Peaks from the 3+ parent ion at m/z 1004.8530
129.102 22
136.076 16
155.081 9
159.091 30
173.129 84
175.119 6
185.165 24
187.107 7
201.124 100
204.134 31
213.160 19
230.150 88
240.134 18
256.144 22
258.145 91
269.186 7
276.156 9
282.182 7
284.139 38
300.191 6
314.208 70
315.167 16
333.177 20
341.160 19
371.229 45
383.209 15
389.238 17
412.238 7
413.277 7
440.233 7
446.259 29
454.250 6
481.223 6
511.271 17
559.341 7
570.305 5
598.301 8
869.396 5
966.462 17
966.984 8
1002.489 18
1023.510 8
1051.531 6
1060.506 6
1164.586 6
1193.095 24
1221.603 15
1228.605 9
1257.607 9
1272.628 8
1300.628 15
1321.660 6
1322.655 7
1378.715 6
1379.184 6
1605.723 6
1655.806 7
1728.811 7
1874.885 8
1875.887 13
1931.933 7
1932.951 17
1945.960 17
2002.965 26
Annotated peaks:
mz,ion
204.13,y(1) +K[Carbamidomethyl]
333.18,y(2) +E
446.26,y(3) +L
559.34,y(4) +I
1023.51,y(8)
1655.81,y(13)
1931.93,y(15) +FE
966.46,y(15)++
2002.97,y(16) +A
1051.53,y(17)++ +V
1193.10,y(19)++ +PW
1221.60,y(20)++ +G
1300.63,y(22)++ +SA
201.12,b(2) +SI
314.21,b(3) +I
413.28,b(4) +V
187.11,y(1)-NH3
315.17,y(2)-H2O
173.13,a(2)
155.08,int. GP
185.17,int. IV-CO
213.16,int. IV
240.13,int. VSA-H2O
256.14,int. PW-CO
258.15,int. VSA
282.18,int. IVS-H2O
284.14,int. PW
300.19,int. IVS
341.16,int. GPW
371.23,int. IVSA
383.21,int. PWV
440.23,int. GPWV
159.09,Imm-W
Possible identities:
* SIIVSAGPWVAFEQSNFRGEMFILEK[Carbamidomethyl] | leaning
* SIIVSAGPWVAFEQSNFRGEMFILE[Carbamidomethyl]K | doubtful

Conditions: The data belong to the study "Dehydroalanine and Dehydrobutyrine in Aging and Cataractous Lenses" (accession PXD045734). The sample was taken from Homo sapiens. Experimental condition: material: lens fiber cells; extract: urea-insoluble fraction; lens region: inner nucleus. The digestion used trypsin. The measurements used Q Exactive as the mass spectrometer and HCD for fragmentation.